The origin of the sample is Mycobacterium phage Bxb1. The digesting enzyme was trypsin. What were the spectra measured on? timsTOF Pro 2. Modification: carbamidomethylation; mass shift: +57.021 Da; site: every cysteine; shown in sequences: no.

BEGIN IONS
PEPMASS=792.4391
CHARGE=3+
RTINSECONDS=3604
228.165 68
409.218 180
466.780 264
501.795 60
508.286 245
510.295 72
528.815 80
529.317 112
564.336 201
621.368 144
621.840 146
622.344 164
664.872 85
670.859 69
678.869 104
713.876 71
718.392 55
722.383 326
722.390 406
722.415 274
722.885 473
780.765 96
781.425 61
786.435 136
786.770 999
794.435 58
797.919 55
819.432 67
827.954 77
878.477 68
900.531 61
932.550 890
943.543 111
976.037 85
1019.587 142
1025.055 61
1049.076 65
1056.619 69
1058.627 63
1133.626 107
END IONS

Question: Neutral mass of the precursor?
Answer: It comes to 2374.295 Da, via (m/z − 1.00728) × 3.

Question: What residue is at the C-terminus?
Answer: Residue: arginine (R).

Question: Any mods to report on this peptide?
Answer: No, nothing to report.

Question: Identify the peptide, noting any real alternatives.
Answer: NIVKPFPFLADNSPLTIVFSR - 99%

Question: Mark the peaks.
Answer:
786.77 → p-NH3+++
932.55 → y8+
722.89 → b13++ isotope
722.38 → b13++
722.42 → y6+
466.78 → y8++
508.29 → y4+
564.34 → b10++
409.22 → y3+
622.34 → b11++ isotope
621.84 → b11++
621.37 → y5+
1019.59 → y9+
786.44 → p-H2O+++
943.54 → b8+
1133.63 → y10+
678.87 → b12++
528.82 → b9++
510.30 → y9++
713.88 → b13-NH3++
1056.62 → b9+
1049.08 → b19-NH3++
781.43 → y14-H2O++
1025.06 → y18++

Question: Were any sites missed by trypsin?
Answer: No site was missed.

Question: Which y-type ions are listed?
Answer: y3, y4, y5, y6, y8, y9, y10 and y18.